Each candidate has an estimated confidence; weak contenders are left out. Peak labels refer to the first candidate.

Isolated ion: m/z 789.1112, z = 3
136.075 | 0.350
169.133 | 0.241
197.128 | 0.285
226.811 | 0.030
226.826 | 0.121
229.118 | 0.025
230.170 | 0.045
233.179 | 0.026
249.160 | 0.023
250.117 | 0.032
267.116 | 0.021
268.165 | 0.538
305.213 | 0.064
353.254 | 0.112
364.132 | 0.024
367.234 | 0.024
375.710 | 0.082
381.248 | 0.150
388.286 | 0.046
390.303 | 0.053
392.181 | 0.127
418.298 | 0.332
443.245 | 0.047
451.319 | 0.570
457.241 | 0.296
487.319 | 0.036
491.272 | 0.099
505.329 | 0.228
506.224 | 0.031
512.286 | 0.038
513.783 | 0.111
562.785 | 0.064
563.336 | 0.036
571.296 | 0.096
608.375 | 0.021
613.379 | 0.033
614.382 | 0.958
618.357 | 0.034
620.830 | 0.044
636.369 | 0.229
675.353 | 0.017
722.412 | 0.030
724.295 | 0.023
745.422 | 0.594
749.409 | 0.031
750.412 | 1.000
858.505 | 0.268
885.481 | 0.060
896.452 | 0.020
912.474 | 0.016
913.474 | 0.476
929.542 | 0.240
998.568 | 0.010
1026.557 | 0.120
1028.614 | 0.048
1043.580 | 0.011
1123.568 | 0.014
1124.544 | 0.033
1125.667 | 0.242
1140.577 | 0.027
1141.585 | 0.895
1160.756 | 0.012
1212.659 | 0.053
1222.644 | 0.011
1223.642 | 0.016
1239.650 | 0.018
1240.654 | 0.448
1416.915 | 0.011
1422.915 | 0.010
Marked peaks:
m/z 451.319: y1+ +K[+304.2071]
m/z 614.382: y2+ +Y
m/z 745.422: y3+ +M
m/z 858.505: y4+ +L
m/z 929.542: y5+ +A
m/z 1028.614: y6+ +V
m/z 1125.667: y7+ +P
m/z 563.336: y7++
m/z 418.298: b1+ +[+304.2071]-I
m/z 505.329: b2+ +S
m/z 636.369: b3+ +M
m/z 750.412: b4+ +N
m/z 913.474: b5+ +Y
m/z 1026.557: b6+ +L
m/z 1141.585: b7+ +D
m/z 1240.654: b8+ +V
m/z 487.319: b2-H2O+
m/z 618.357: b3-H2O+
m/z 896.452: b5-NH3+
m/z 1123.568: b7-H2O+
m/z 1222.644: b8-H2O+
m/z 390.303: a1+
m/z 608.375: a3+
m/z 722.412: a4+
m/z 885.481: a5+
m/z 998.568: a6+
m/z 1212.659: a8+
m/z 169.133: VP-CO internal
m/z 197.128: VP internal
m/z 229.118: LD internal
m/z 268.165: PVA internal
m/z 367.234: VPVA internal
m/z 381.248: PVAL internal
m/z 392.181: YLD internal
m/z 506.224: NYLD internal
m/z 512.286: PVALM internal
m/z 675.353: PVALMY internal
m/z 136.075: Imm-Y
m/z 305.213: intact tag
m/z 1223.642: b8-H2O+ M+1
Leading candidate: [+304.2071]-ISMNYLDVPVALMYK[+304.2071]
Certainty: 99%
Lower-ranked matches: nothing close
Chemical formula: C97[13C]14H179N19[15N]4O28S2 | Theoretical neutral mass: 2364.3082 Da | Explained intensity: 85% | Cleavages seen: 14 of 14 | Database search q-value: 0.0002 | From protein: Outer membrane protein beta-barrel domain-containing protein (Bd0293, Q6MR08) | Protein positions: 99-113 | Organism: Bdellovibrio bacteriovorus | Neutral mass: 2364.312 Da

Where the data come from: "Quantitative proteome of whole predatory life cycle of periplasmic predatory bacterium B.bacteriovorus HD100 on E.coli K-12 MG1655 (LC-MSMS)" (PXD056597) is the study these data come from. Derived from Bdellovibrio bacteriovorus HD100. Sample conditions: strain: HD100 and K-12 MG1655; material: cell pellet; genotype: wild type; medium: Ca/HEPES buffer. The digesting enzyme was trypsin. Run on Orbitrap Fusion Lumos.